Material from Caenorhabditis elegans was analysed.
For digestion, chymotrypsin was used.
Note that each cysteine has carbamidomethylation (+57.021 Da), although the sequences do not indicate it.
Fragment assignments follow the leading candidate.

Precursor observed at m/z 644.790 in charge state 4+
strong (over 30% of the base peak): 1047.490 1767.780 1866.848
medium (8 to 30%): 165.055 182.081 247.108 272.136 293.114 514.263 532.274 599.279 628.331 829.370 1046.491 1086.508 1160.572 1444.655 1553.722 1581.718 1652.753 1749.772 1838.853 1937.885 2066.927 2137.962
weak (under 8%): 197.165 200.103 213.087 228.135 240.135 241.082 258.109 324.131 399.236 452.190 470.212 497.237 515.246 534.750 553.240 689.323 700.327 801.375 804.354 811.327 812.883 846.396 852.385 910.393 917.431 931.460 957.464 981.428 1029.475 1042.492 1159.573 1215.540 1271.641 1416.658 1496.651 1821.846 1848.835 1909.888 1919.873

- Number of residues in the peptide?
  Length: 23 residues.

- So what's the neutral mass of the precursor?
  2575.131 Da, obtained as 4 × (m/z − 1.00728).

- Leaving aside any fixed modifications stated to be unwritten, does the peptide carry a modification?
  Nope.

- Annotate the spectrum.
  y1	182.081
AQ internal	200.103
DP internal	213.087
QE internal	258.109
b2	272.136
y2-18	293.114
HAD internal	324.131
b9-18(2+)	534.750
b5	599.279
b6	700.327
a7	801.375
b7	829.370
b8	957.464
b9	1086.508
b10	1215.540
a13	1416.658
b13	1444.655
a14	1553.722
b14	1581.718
b15	1652.753
b16-18	1749.772
b16	1767.780
a17	1838.853
b17-18	1848.835
b17	1866.848
a18	1909.888
b18-18	1919.873
b18	1937.885
b19	2066.927
b20	2137.962

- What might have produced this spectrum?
  RDPTETEKEETGAHADVAEAQEY, 99%